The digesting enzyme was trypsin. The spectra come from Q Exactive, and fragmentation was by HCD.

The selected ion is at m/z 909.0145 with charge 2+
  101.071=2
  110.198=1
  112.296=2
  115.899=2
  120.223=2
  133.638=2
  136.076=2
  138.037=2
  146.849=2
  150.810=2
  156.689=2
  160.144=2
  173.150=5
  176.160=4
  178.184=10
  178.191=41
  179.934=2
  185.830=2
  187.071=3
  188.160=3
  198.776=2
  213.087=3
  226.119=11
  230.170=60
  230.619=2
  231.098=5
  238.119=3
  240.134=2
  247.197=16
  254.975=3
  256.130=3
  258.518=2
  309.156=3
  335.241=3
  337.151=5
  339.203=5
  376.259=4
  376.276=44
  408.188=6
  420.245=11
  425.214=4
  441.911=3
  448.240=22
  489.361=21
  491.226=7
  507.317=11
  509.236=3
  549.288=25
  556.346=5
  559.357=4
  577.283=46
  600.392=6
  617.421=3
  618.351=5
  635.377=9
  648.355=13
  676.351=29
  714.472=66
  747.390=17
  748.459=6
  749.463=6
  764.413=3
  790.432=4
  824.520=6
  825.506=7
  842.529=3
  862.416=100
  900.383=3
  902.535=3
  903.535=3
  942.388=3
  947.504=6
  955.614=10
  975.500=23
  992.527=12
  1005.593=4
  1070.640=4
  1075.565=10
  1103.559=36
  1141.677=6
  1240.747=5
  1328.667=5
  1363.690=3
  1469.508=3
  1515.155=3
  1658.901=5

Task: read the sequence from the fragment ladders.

Converting the precursor at m/z 909.0145 (2+) to neutral mass gives 1816.014 Da.

Stepping through the y ions from the C-terminus, beginning from water plus a proton (19.018):
y1 376.276: +357.258 = K(+229.16)
y2 489.361: +113.085 = L/I
y3 617.421: +128.060 = Q
y4 714.472: +97.051 = P
y5 842.529: +128.057 = Q
y6 955.614: +113.085 = L/I
y7 1070.640: +115.026 = D
y8 1141.677: +71.037 = A
y9 1240.747: +99.070 = V
Mass difference, last y ion to MH+: 576.27 = a gap, not read here

b-ion series, N-terminus onward, starting at 1.007 (a proton):
b(n) 448.240: +447.233 = a gap consistent with A + M(+15.99), or M + S, after taking off the terminal +229.16
b(n) 577.283: +129.043 = E
b(n) 676.351: +99.068 = V
b(n) 747.390: +71.039 = A
b(n) 862.416: +115.026 = D
b(n) 975.500: +113.084 = L/I
b(n) 1103.559: +128.059 = Q
b(n) 1328.667: +225.108 = a gap consistent with P + Q
From the last b ion up to MH+ less water: 470.34 = a gap consistent with K(+229.16) + L/I

The steps fix {447.233}EVADLQPQLK[+229.1629], where a mass stands for residues that they leave open. Mass does not tell L from I, so L stands for either.

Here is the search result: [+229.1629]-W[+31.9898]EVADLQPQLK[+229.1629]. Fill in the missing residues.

[+229.1629]-W[+31.9898] weighs 447.232, for the gap of 447.233.
Calculated mass 1816.014 Da; observed 1816.014 Da.

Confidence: 90%
Peak labels:
y1 +K[+229.1629] 376.276
y2 +L 489.361
y3 +Q 617.421
y4 +P 714.472
y5 +Q 842.529
y6 +L 955.614
y7 +D 1070.640
y8 +A 1141.677
y9 +V 1240.747
b1 +[+229.1629]-W[+31.9898] 448.240
b2 +E 577.283
b3 +V 676.351
b4 +A 747.390
b5 +D 862.416
b6 +L 975.500
b7 +Q 1103.559
b9 +PQ 1328.667
y3-NH3 600.392
y5-NH3 825.506
a1 420.245
a2 549.288
a3 648.355
a6 947.504
a7 1075.565
int AD 187.071
int QP 226.119
int LQP 339.203
immonium Q 101.071
tag ion 230.170